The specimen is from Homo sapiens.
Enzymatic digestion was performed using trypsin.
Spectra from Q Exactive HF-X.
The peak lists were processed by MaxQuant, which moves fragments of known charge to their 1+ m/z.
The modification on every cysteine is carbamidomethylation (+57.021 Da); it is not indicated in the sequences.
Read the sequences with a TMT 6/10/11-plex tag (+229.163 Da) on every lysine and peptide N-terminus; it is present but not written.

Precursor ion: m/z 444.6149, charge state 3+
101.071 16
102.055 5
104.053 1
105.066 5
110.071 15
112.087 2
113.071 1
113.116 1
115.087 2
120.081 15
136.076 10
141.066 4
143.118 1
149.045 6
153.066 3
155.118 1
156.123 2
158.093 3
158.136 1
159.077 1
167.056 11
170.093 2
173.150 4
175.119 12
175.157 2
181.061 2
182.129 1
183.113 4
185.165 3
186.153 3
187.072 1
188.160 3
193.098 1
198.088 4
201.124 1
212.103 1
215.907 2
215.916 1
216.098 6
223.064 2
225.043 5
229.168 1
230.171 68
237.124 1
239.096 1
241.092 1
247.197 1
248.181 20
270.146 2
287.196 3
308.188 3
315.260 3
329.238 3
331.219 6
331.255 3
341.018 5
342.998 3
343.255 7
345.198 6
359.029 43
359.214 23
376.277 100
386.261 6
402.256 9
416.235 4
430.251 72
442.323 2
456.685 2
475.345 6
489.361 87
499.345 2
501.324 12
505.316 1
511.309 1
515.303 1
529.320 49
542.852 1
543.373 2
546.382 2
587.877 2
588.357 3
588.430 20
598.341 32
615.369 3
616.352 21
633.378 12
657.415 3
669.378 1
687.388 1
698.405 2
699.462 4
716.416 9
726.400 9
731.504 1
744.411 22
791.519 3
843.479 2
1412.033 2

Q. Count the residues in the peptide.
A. It has 8 residues.

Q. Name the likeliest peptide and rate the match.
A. EAVSQVLK (confidence 99%)

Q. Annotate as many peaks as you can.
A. y1 at 376.277, y2 at 489.361, b2 at 430.251, tag ion at 230.171, b3 at 529.320, b4-H2O at 598.341, b1 at 359.214, b5 at 744.411, b4 at 616.352, y3 at 588.430, imm Q at 101.071, a3 at 501.324, a5 at 716.416, b5-H2O at 726.400, int SQ at 216.098, a1 at 331.219, imm E at 102.055, y4-NH3 at 699.462, int SQ-H2O at 198.088, a4 at 588.357, b6 at 843.479, b3-H2O at 511.309

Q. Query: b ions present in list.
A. b1, b2, b3, b4, b5 and b6.

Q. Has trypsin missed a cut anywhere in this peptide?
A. There are none.

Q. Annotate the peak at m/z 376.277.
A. The peak at m/z 376.277 belongs to y1, i.e. the last residue (K), charge 1+.